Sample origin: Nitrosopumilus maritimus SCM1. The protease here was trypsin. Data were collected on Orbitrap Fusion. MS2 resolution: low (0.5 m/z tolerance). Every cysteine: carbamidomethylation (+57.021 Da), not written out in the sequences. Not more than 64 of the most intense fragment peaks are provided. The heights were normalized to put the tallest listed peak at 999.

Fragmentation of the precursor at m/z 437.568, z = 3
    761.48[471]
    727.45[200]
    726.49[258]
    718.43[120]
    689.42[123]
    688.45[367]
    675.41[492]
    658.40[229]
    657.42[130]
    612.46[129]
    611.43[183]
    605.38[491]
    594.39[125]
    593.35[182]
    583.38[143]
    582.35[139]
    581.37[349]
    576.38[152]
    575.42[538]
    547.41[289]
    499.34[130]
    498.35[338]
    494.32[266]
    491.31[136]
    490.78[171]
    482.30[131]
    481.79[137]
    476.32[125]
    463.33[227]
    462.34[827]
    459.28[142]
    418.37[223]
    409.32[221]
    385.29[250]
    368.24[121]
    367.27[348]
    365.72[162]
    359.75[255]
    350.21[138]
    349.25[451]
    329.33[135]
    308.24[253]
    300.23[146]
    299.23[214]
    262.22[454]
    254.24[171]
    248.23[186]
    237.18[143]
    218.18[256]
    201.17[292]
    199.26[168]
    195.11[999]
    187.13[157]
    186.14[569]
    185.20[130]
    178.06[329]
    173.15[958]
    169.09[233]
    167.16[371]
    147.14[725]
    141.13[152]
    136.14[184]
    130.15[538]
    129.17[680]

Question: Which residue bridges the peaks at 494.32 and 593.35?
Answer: Observed 99.03, residue mass 99.07, matched to valine (V).

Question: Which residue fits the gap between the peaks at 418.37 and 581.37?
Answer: It works out to 163.00, which fits tyrosine (Y) (residue mass 163.06).

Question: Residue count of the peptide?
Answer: A total of 12 residues.

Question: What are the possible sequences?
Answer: {"GHLADVHYSIAK": "99%"}

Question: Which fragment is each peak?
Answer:
* 147.14 = y1
* 218.18 = y2
* 418.37 = y4
* 581.37 = y5
* 718.43 = y6
* 359.75 = y6^2
* 409.32 = y7^2
* 195.11 = b2
* 308.24 = b3
* 494.32 = b5
* 593.35 = b6
* 365.72 = b7^2
* 490.78 = b9^2
* 547.41 = b10^2
* 129.17 = y1-H2O
* 201.17 = y2-NH3
* 167.16 = a2
* 136.14 = immonium Y
* 582.35 = y5+i